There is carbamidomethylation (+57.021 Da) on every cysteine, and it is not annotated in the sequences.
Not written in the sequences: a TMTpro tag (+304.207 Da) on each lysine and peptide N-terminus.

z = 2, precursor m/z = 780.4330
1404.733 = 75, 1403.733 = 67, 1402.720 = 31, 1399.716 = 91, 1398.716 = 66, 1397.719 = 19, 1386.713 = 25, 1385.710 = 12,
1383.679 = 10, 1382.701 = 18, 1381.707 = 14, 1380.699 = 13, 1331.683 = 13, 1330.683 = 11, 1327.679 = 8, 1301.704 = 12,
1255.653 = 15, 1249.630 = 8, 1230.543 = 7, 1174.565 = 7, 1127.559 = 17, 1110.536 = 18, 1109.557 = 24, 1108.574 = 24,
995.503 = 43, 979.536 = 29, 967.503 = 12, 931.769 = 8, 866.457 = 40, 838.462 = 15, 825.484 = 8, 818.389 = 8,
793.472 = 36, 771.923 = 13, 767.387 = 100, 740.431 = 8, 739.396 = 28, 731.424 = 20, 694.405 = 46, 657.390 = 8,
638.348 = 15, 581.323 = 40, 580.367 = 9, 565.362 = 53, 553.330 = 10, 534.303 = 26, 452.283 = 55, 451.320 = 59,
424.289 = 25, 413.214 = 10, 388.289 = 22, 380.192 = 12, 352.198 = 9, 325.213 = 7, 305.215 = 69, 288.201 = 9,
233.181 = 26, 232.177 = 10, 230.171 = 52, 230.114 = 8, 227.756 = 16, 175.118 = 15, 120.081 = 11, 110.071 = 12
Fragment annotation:
y(1) +K: 451.320
y(2) +N: 565.362
y(3) +E: 694.405
y(4) +V: 793.472
y(6) +GE: 979.536
y(7) +E: 1108.574
b(1) +F: 452.283
b(2) +E: 581.323
b(3) +G: 638.348
b(4) +E: 767.387
b(5) +V: 866.457
b(6) +E: 995.503
a(1): 424.289
a(2): 553.330
a(4): 739.396
a(5): 838.462
a(6): 967.503
parent-NH3 2+: 771.923
imm F: 120.081
tag ion: 305.215
Best hit: FEGEVENK (prob. 99%)
Mods: only the fixed ones | Chemical formula: C57[13C]14H112N12[15N]4O22 | Calculated mass: 1558.8488 Da | Error: +1.7 ppm | Intensity explained: 45% | Source protein: A-kinase anchor protein 17A (AKAP17A, Q02040) | Protein positions: 79-86 | Protein's organism: Homo sapiens | Measured neutral mass: 1558.851 Da | Order not fixed by the main ion series: none

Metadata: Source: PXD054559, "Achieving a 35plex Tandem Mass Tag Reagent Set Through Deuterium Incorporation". Taxon: Homo sapiens. Recorded for this sample: material: cells. Enzyme: trypsin. Acquired with HCD fragmentation.